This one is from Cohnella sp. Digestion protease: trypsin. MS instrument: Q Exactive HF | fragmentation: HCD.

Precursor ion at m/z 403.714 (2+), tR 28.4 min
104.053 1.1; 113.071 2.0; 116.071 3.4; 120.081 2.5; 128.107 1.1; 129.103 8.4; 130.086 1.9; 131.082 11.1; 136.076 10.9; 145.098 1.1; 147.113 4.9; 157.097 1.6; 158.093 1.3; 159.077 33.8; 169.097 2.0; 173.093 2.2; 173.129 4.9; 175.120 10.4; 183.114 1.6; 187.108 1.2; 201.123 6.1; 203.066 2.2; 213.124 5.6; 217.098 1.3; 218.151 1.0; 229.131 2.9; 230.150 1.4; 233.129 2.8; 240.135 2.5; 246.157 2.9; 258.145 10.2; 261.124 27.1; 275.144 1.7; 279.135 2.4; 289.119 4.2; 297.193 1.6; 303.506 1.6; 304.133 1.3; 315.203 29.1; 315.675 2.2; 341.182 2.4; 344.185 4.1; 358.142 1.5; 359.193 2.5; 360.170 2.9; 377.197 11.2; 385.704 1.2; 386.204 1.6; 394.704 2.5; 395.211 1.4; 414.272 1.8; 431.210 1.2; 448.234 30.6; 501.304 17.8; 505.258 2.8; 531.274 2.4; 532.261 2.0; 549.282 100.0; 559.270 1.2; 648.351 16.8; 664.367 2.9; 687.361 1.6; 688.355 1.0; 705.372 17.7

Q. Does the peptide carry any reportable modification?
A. No, there is none to report.

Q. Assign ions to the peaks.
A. 175.120 y1 +R, 246.157 y2 +A, 377.197 y3 +M, 448.234 y4 +A, 549.282 y5 +T, 275.144 y5²⁺, 648.351 y6 +V, 705.372 y7 +G, 159.077 b2 +TG, 258.145 b3 +V, 359.193 b4 +T, 158.093 y1-NH3, 229.131 y2-NH3, 360.170 y3-NH3, 431.210 y4-NH3, 531.274 y5-H2O, 532.261 y5-NH3, 315.675 y6-H2O²⁺, 687.361 y7-H2O, 344.185 y7-H2O²⁺, 240.135 b3-H2O, 341.182 b4-H2O, 131.082 a2, 230.150 a3, 394.704 prec-H2O²⁺, 129.103 internal GV-CO, 145.098 internal TA-CO, 157.097 internal GV, 173.093 internal TA, 173.129 internal VT-CO, 183.114 internal VT-H2O, 201.123 internal VT, 304.133 internal TAM, 104.053 imm(M)

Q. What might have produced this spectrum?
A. TGVTAMAR, firm, 99%